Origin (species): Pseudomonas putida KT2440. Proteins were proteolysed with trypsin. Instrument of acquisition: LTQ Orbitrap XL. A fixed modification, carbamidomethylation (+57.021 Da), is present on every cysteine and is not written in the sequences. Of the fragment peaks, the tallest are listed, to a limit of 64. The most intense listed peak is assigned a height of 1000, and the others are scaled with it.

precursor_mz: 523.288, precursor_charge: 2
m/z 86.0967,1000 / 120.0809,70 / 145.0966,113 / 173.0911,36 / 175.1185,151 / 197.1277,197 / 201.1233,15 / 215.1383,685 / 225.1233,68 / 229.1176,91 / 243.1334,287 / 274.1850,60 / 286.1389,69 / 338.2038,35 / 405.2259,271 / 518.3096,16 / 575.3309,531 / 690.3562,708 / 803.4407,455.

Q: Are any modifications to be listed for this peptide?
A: None.

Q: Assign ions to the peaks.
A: 175.1185 (y1); 274.1850 (y2); 405.2259 (y3); 518.3096 (y4); 575.3309 (y5); 690.3562 (y6); 803.4407 (y7); 243.1334 (b2); 225.1233 (b2-H2O); 338.2038 (b3-H2O); 215.1383 (a2); 201.1233 (int LD-CO); 229.1176 (int LD); 286.1389 (int LDG); 86.0967 (imm(L/I))

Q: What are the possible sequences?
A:
  ELLDGLMVR (99%)

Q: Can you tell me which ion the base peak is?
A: m/z: 86.0967 | Ion: imm(L/I) | Description: the immonium ion of leucine or isoleucine

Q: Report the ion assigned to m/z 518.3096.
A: Identity of m/z 518.3096: y4 - the last 4 residues (LMVR), charge 1+.

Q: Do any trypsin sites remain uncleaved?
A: Zero missed sites.